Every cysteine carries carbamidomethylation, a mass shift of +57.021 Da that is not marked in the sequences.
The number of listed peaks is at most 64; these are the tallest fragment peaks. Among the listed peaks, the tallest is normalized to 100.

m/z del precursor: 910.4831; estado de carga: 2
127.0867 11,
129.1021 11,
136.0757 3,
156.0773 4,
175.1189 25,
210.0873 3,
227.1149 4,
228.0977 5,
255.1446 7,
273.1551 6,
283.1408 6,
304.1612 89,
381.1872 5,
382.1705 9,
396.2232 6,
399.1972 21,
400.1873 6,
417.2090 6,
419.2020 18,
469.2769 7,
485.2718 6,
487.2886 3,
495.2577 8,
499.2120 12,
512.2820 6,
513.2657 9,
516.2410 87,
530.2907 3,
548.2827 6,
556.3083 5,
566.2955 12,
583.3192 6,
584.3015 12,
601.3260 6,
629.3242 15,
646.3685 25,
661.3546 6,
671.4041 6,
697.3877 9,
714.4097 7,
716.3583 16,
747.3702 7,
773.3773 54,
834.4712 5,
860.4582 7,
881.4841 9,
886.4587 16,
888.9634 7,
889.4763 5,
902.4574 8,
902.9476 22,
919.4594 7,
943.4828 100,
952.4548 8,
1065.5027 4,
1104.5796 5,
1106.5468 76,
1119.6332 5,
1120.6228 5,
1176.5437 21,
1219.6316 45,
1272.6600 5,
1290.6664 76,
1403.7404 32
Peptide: [Carbamyl]-GSTKIALYGLGSIPDER
Confidence: near certain, 98%
Other contenders: nothing close
Formula: C79H130N22O27 | Calculated monoisotopic mass: 1818.9476 Da | Error: +2.2 ppm | From protein: Double-strand break repair protein MRE11 (MRE11, P49959) | Order not shown by the fragments: S2-K4, P14-D15
Assignments: 136.0757 is imm. Y | 175.1189 is y1 | 304.1612 is y2 | 399.1972 is b4-H2O | 417.2090 is b4 | 499.2120 is y4-NH3 | 512.2820 is b5-H2O | 513.2657 is b5-NH3 | 516.2410 is y4 | 530.2907 is b5 | 583.3192 is b6-H2O | 584.3015 is b6-NH3 | 601.3260 is b6 | 629.3242 is y5 | 697.3877 is b7-NH3 | 714.4097 is b7 | 716.3583 is y6 | 773.3773 is y7 | 860.4582 is y16++ | 886.4587 is y8 | 943.4828 is y9 | 1106.5468 is y10 | 1219.6316 is y11 | 1272.6600 is y12-H2O | 1290.6664 is y12 | 1403.7404 is y13

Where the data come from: The sample was taken from Homo sapiens. Sample details: strain: LoVo. Enzyme used for proteolysis: trypsin. Fragmentation: HCD.